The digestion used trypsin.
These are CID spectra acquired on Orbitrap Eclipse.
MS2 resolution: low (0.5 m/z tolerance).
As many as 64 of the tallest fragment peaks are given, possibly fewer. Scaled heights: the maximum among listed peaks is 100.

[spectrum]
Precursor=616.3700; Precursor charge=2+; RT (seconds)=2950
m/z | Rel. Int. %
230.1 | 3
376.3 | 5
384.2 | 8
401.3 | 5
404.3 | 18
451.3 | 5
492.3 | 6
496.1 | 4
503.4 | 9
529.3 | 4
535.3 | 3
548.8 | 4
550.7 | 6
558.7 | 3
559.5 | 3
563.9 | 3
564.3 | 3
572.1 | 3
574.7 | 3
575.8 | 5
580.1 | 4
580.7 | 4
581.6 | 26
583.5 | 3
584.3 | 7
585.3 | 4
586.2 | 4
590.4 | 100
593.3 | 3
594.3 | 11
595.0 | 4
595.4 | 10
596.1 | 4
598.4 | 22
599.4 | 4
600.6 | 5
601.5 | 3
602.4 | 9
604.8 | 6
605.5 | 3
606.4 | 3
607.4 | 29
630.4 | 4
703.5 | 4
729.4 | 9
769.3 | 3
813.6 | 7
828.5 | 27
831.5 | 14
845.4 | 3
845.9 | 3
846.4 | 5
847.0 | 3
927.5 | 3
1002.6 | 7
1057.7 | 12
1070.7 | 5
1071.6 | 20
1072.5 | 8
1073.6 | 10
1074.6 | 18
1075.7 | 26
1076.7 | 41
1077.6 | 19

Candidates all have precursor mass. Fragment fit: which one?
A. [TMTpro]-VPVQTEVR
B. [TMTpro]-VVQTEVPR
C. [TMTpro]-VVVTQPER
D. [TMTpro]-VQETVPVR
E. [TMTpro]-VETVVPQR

Choose C, [TMTpro]-VVVTQPER.

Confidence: very strong
Annotation:
m/z 401.3: y3
m/z 529.3: y4
m/z 630.4: y5
m/z 729.4: y6
m/z 828.5: y7
m/z 404.3: b1
m/z 503.4: b2
m/z 602.4: b3
m/z 703.5: b4
m/z 831.5: b5
m/z 1057.7: b7
m/z 384.2: y3-NH3
m/z 813.6: b5-H2O
m/z 376.3: a1
m/z 607.4: prec-H2O(2+)